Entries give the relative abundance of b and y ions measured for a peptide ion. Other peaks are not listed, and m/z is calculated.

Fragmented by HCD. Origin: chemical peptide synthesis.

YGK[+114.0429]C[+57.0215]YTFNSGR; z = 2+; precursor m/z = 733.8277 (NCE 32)
175.119  4 <y1>,
221.092  2 <b2>,
232.140  7 <y2>,
319.172  10 <y3>,
433.215  15 <y4>,
463.230  34 <b3>,
580.284  25 <y5>,
623.261  4 <b4>,
623.785  15 <y9^2>,
652.296  6 <y10^2>,
681.331  42 <y6>,
786.324  2 <b5>,
844.395  56 <y7>,
887.372  1 <b6>,
1004.425  100 <y8>,
1246.563  3 <y9>,
1303.585  6 <y10>

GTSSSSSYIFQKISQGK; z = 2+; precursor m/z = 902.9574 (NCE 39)
147.113  16 <y1>,
159.076  29 <b2>,
204.134  63 <y2>,
246.108  5 <b3>,
332.193  16 <y3>,
333.140  4 <b4>,
419.225  100 <y4>,
420.173  4 <b5>,
468.269  6 <y8^2>,
532.309  44 <y5>,
660.404  54 <y6>,
788.462  17 <y7>,
935.531  55 <y8>,
1048.615  20 <y9>,
1211.678  11 <y10>,
1298.710  9 <y11>,
1385.742  9 <y12>,
1386.690  5 <b13>

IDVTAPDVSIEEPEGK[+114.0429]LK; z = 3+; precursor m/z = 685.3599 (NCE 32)
147.113  4 <y1>,
229.118  34 <b2>,
260.197  5 <y2>,
328.187  6 <b3>,
393.229  21 <y6^2>,
429.234  6 <b4>,
500.271  11 <b5>,
502.335  4 <y3>,
559.356  18 <y4>,
671.864  1 <y11^2>,
688.399  9 <y5>,
712.351  6 <b7>,
729.378  1 <y12^2>,
777.904  28 <y13^2>,
785.452  100 <y6>,
811.420  3 <b8>,
813.423  6 <y14^2>,
898.452  4 <b9>,
914.494  27 <y7>,
1043.537  46 <y8>,
1156.621  17 <y9>,
1243.653  31 <y10>,
1342.721  6 <y11>,
1457.748  4 <y12>,
1554.801  10 <y13>

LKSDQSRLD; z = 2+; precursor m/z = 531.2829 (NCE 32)
242.186  9 <b2>,
329.218  3 <b3>,
408.222  2 <b7^2>,
474.741  31 <y8^2>,
490.262  4 <y4>,
618.321  16 <y5>,
733.348  11 <y6>,
820.380  100 <y7>,
948.474  5 <y8>

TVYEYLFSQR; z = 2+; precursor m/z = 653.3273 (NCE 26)
175.119  4 <y1>,
201.123  45 <b2>,
303.178  3 <y2>,
364.187  10 <b3>,
390.210  18 <y3>,
407.216  2 <y6^2>,
493.229  9 <b4>,
537.278  37 <y4>,
553.269  14 <y8^2>,
650.362  31 <y5>,
656.293  3 <b5>,
769.377  2 <b6>,
813.425  58 <y6>,
942.468  35 <y7>,
1105.531  100 <y8>

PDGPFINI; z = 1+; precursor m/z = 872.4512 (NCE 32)
213.087  9 <b2>,
246.145  9 <y2>,
270.108  61 <b3>,
367.161  12 <b4>,
514.230  100 <b5>,
603.350  7 <y5>,
627.314  56 <b6>,
741.357  16 <b7>

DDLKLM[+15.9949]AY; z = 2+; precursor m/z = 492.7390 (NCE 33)
182.081  100 <y1>,
231.061  16 <b2>,
253.118  12 <y2>,
366.683  6 <b6^2>,
400.154  6 <y3>,
472.240  3 <b4>,
513.238  3 <y4>,
585.324  13 <b5>,
641.333  13 <y5>,
732.360  14 <b6>,
754.417  13 <y6>,
803.397  9 <b7>

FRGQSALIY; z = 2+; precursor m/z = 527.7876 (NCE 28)
182.081  26 <y1>,
295.165  13 <y2>,
324.167  5 <b6^2>,
380.709  8 <b7^2>,
437.251  1 <b8^2>,
489.257  1 <b4>,
647.326  18 <b6>,
760.410  100 <b7>,
873.494  38 <b8>

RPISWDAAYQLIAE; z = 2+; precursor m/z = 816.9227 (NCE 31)
148.060  19 <y1>,
219.098  34 <y2>,
254.161  4 <b2>,
332.182  6 <y3>,
367.245  5 <b3>,
413.714  11 <b7^2>,
445.266  3 <y4>,
449.233  30 <b8^2>,
454.277  3 <b4>,
530.764  40 <b9^2>,
594.793  66 <b10^2>,
640.357  3 <b5>,
651.336  37 <b11^2>,
707.878  3 <b12^2>,
743.396  3 <b13^2>,
755.383  13 <b6>,
826.421  21 <b7>,
897.458  100 <b8>,
1060.521  35 <b9>,
1188.580  63 <b10>,
1301.664  39 <b11>,
1414.748  8 <b12>

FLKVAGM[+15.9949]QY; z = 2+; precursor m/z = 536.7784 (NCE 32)
182.081  100 <y1>,
261.160  26 <b2>,
310.140  51 <y2>,
382.212  8 <b7^2>,
389.255  8 <b3>,
446.241  3 <b8^2>,
457.175  5 <y3>,
488.323  22 <b4>,
514.197  3 <y4>,
559.360  23 <b5>,
585.234  3 <y5>,
616.382  24 <b6>,
763.417  22 <b7>,
812.397  50 <y7>,
891.476  13 <b8>,
925.481  8 <y8>

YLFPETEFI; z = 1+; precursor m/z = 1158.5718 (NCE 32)
132.102  5 <y1>,
277.155  100 <b2>,
279.170  63 <y2>,
424.223  14 <b3>,
509.261  8 <y4>,
521.276  5 <b4>,
735.356  74 <y6>,
880.409  6 <b7>,
882.424  19 <y7>